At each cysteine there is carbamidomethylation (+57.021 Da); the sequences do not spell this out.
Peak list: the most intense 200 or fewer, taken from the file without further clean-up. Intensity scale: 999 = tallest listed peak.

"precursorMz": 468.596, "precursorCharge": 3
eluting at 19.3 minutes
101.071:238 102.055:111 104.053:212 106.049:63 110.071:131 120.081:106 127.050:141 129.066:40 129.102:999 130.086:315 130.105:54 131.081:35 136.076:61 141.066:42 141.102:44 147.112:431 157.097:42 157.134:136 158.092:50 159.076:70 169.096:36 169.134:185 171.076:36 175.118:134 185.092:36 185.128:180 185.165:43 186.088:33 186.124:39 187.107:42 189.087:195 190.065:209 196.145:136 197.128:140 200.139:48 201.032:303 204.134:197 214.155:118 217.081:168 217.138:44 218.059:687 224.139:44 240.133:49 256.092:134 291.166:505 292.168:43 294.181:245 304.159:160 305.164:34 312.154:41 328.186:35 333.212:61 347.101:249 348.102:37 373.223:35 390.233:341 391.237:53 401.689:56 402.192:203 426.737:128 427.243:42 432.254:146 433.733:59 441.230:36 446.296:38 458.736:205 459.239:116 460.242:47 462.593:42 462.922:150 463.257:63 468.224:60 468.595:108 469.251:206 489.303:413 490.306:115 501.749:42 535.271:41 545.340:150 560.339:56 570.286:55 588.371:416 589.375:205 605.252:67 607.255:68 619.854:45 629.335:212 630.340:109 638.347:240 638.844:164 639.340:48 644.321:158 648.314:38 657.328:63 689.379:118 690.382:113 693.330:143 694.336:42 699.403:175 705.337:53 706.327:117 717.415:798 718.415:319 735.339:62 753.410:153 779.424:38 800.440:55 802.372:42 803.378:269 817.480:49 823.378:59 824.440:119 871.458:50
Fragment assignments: y1 at 147.112; y3 at 333.212; y4 at 446.296; y5 at 560.339; y6 at 689.379; y7 at 817.480; y11++ at 638.347; b11++ at 629.335; y1-H2O at 129.102; y1-NH3 at 130.086; b4-NH3 at 441.230; precursor-H2O+++ at 462.593; precursor-NH3+++ at 462.922; precursor+++ at 468.595; imm E at 102.055; y1-H2O isotope at 130.105; precursor-NH3+++ isotope at 463.257; y11++ isotope at 638.844; y11++ 2nd isotope at 639.340
Rank 1: KSELEKENISVK
Reliability: very likely, 90%
Modifications: none | Chemical formula: C60H106N16O22 | Monoisotopic mass: 1402.7668 Da | Explained intensity: 21% | Bond coverage: 7 of 11 | Residues whose order the peaks leave open: S2-E5, S10-V11
Likely co-fragmented peptide: GCEVVVSGK, 2+, precursor 467.74. Ions: y2 at 204.134; b2 at 218.059; y3 at 291.166; b3 at 347.101; y4 at 390.233; y5 at 489.303; y6 at 588.371; y7 at 717.415

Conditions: Species of origin: Nasonia vitripennis. The proteins had been digested by trypsin. The instrument in this experiment was Q Exactive HF.